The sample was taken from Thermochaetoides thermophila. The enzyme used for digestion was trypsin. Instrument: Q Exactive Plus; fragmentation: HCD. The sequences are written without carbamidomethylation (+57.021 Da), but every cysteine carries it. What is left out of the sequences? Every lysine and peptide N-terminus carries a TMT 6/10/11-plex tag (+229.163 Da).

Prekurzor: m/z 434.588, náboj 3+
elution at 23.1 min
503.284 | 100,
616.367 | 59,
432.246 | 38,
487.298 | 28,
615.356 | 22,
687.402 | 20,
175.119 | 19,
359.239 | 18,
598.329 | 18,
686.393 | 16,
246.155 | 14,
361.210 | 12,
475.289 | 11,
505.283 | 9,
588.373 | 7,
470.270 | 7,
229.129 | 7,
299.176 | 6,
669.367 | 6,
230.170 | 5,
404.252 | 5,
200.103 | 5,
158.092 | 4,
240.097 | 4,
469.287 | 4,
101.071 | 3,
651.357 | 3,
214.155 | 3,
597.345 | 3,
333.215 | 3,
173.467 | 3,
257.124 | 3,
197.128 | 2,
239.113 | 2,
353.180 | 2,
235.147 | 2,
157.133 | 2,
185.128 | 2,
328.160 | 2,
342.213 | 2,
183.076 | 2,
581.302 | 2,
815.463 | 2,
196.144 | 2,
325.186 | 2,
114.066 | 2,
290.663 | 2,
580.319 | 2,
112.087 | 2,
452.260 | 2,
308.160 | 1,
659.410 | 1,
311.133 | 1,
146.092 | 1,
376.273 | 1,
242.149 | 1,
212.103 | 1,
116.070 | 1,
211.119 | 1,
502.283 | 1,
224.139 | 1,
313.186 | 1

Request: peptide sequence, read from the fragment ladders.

A neutral mass of 1300.742 Da follows from the precursor at m/z 434.588 with charge 3+.

Reading the y ions from the C-terminus, with water plus a proton (19.018) as the start:
y1 175.119: +156.101 = R
y2 246.155: +71.036 = A
y3 359.239: +113.084 = L/I
y4 487.298: +128.059 = Q
y5 615.356: +128.058 = Q
y6 686.393: +71.037 = A
From the last y ion to the whole peptide (MH+): 615.36 = unidentified residues

The b-ion series, read from the N-terminus, with a start of 1.007 (one proton):
b1 361.210: +360.203 = M with the terminal +229.16
b2 432.246: +71.036 = A
b3 503.284: +71.038 = A
b4 616.367: +113.083 = L/I
b5 687.402: +71.035 = A
b6 815.463: +128.061 = Q

The peptide MAALAQQIAR is the match, with a theoretical mass of 1300.749 Da. The ladders do not distinguish L from I.

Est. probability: 0.99
Peaks accounted for: 101.071 [immonium Q]; 112.087 [immonium R-NH3]; 157.133 [internal AL-CO]; 158.092 [y1-NH3]; 175.119 [y1]; 185.128 [internal AL]; 200.103 [internal AQ]; 214.155 [internal QI-CO]; 229.129 [y2-NH3]; 230.170 [intact tag]; 242.149 [internal QI]; 246.155 [y2]; 257.124 [internal QQ]; 313.186 [internal LAQ]; 328.160 [internal AQQ]; 333.215 [a1]; 342.213 [y3-NH3]; 359.239 [y3]; 361.210 [b1]; 404.252 [a2]; 432.246 [b2]; 469.287 [y4-H2O]; 470.270 [y4-NH3]; 475.289 [a3]; 487.298 [y4]; 503.284 [b3]; 588.373 [a4]; 598.329 [y5-NH3]; 615.356 [y5]; 616.367 [b4]; 659.410 [a5]; 669.367 [y6-NH3]; 686.393 [y6]; 687.402 [b5]; 815.463 [b6]